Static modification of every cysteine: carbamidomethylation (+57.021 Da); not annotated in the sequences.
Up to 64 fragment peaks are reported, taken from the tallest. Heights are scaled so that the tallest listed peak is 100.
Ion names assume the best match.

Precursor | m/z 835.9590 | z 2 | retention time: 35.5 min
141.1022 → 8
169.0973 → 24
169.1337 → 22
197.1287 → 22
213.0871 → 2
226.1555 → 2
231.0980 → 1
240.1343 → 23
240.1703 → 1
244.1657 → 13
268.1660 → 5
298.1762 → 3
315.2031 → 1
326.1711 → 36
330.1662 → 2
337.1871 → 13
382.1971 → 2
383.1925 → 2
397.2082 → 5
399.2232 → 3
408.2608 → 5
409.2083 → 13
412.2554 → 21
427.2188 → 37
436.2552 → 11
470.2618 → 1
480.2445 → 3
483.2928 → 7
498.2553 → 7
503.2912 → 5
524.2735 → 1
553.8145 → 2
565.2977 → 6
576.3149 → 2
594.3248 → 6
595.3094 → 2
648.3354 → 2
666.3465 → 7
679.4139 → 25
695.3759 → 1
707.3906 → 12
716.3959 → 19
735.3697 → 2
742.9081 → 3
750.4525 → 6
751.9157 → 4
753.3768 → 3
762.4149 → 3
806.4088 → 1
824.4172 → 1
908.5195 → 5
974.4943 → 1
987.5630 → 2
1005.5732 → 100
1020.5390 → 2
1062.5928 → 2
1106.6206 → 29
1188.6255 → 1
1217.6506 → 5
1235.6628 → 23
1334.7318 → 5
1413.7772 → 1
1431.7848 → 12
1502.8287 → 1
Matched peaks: y2 +PK 244.17 | y3 +A 315.20 | y4 +P 412.26 | y5 +A 483.29 | y7 +PV 679.41 | y8 +A 750.45 | y10 +AS 908.52 | y11 +P 1005.57 | y11^2+ 503.29 | y12 +T 1106.62 | y12^2+ 553.81 | y13 +E 1235.66 | y14 +V 1334.73 | y15 +P 1431.78 | y15^2+ 716.40 | y16 +A 1502.83 | y16^2+ 751.92 | b2 +[Delta:H(2)C(2)]-AA 169.10 | b3 +A 240.13 | b4 +P 337.19 | b5 +V 436.26 | b6 +E 565.30 | b7 +T 666.35 | b13 1188.63 | y2-H2O 226.16 | y3-NH3 298.18 | y11-H2O 987.56 | y13-H2O 1217.65 | y15-H2O 1413.78 | y15-H2O^2+ 707.39 | y16-H2O^2+ 742.91 | b7-H2O 648.34 | b11-H2O 974.49 | a2 141.10 | a5 408.26 | internal PV-CO 169.13 | internal PV 197.13 | internal ET-H2O 213.09 | internal ET 231.10 | internal APV 268.17 | internal PVE 326.17 | internal VET 330.17 | internal APVE 397.21 | internal PVET 427.22 | internal PVETP 524.27 | internal PVETPA 595.31
Likeliest peptide: [Delta:H(2)C(2)]-AAAPVETPASAPVAPAPK
Est. probability: 85%
PTMs: an acetaldehyde adduct on the N-terminus
Calculated mass: 1669.9039 Da
Error: -0.3 ppm
Bond coverage: 13 of 17
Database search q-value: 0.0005
Source protein: Sll1873 protein (sll1873, P74135)
Location: 61-78
Organism: Synechocystis sp.
Neutral mass: 1669.903 Da
Order not fixed by the main ion series: A1-A2, A9-S10, P12-V13, P17-K18

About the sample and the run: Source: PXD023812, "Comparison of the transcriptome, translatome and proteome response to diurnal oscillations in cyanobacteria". The sample material stems from Synechocystis sp. PCC 6803 substr. GT-I. Recorded for this sample: strain: PCC 6803 substrain GT-I; material: cells; medium: BG-11; setting: turbidostat photobioreactor, artificial day-night light regime, 7% CO2. The digestion used trypsin. Peptides were fragmented with HCD and the spectra were recorded on Q Exactive HF.